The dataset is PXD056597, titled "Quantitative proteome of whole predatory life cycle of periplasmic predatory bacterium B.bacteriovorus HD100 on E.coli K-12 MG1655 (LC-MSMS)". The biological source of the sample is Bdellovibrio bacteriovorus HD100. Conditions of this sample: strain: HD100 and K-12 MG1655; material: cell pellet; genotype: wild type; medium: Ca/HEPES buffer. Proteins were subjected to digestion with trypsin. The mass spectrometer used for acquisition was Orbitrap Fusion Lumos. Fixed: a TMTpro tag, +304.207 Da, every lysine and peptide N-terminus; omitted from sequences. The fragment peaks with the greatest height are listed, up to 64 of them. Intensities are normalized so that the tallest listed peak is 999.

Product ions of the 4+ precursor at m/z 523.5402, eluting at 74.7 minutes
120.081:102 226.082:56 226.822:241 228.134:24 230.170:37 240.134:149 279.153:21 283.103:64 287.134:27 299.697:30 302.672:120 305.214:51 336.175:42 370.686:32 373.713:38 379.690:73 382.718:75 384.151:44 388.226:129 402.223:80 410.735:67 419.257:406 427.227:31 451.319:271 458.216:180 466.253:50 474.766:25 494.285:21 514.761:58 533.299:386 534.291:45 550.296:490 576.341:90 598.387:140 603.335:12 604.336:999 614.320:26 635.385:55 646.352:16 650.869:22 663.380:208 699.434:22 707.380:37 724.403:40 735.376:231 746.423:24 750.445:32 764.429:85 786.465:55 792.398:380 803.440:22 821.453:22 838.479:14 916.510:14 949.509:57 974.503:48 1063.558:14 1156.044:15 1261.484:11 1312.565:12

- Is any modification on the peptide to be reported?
  No, there is none to report.

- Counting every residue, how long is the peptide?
  13 residues in total.

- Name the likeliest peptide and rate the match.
  NMLTGQNLESTFK, probability 99%

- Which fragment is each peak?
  {"550.30": "b2", "419.26": "b1", "451.32": "y1", "663.38": "b3", "598.39": "y2", "120.08": "imm(F)", "764.43": "b4", "949.51": "b6", "635.39": "a3", "786.47": "y4", "305.21": "whole tag", "299.70": "y2 2+", "287.13": "TGQ internal", "746.42": "b4-H2O", "821.45": "b5", "803.44": "b5-H2O", "699.43": "y3", "646.35": "b3-NH3", "1063.56": "b7"}

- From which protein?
  Elongation factor P (efp, Q6MKB4), residues 43 to 55.

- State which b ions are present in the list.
  b1, b2, b3, b4, b5, b6 and b7.

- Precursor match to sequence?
  The computed m/z is 523.5405; the error is therefore -0.5 ppm.

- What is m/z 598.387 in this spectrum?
  The ion y2 gives the peak at m/z 598.387; it corresponds to the last 2 residues (FK), charge 1+.